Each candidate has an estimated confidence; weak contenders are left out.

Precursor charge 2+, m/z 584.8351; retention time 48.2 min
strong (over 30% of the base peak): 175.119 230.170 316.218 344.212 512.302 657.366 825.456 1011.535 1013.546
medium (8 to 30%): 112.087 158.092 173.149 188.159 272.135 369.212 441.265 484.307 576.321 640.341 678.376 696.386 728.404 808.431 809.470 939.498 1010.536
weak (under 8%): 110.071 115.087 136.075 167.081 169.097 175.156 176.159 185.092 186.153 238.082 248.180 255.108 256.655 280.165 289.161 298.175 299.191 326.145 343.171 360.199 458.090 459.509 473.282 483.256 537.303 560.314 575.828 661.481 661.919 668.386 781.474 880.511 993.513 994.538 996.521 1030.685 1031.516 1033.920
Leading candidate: (tmt)-NPAPSLANR
Assignment confidence: firm, 99%
Calculated monoisotopic mass: 1167.6563 Da; Precursor error: -0.6 ppm; Matched intensity: 74%; Bond coverage: 8 of 8; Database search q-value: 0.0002; Protein match: Chromodomain Y-like protein (Cdyl, Q9WTK2); Protein positions: 171-179; Protein's organism: Mus musculus; Neutral mass: 1167.656 Da; Order not fixed by the main ion series: none
Peaks accounted for: 112.087 (imm(R-17)), 158.092 (y1-17), 167.081 (PS-18 internal), 169.097 (PA internal), 175.119 (y1), 185.092 (PS internal), 230.170 (tag ion), 272.135 (y2-17), 280.165 (PSL-18 internal), 289.161 (y2), 298.175 (PSL internal), 316.218 (a1), 343.171 (y3-17), 344.212 (b1), 360.199 (y3), 369.212 (APSL internal), 441.265 (b2), 473.282 (y4), 483.256 (PSLAN internal), 484.307 (a3), 512.302 (b3), 537.303 (PAPSLA internal), 560.314 (y5), 575.828 (precursor-18^2), 576.321 (precursor-17^2), 640.341 (y6-17), 657.366 (y6), 678.376 (b5-18), 696.386 (b5), 728.404 (y7), 781.474 (a6), 808.431 (y8-17), 809.470 (b6), 825.456 (y8), 880.511 (b7)

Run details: The sample was sourced from Mus musculus. The sample: material: primary lung fibroblasts; tmt channels: control, hypoosmotic, hyperosmotic, low temperature, high temperature (duplicates) mixed in one run. Digestion protease: trypsin. The fragmentation method was HCD, and the measurements were made on Q Exactive.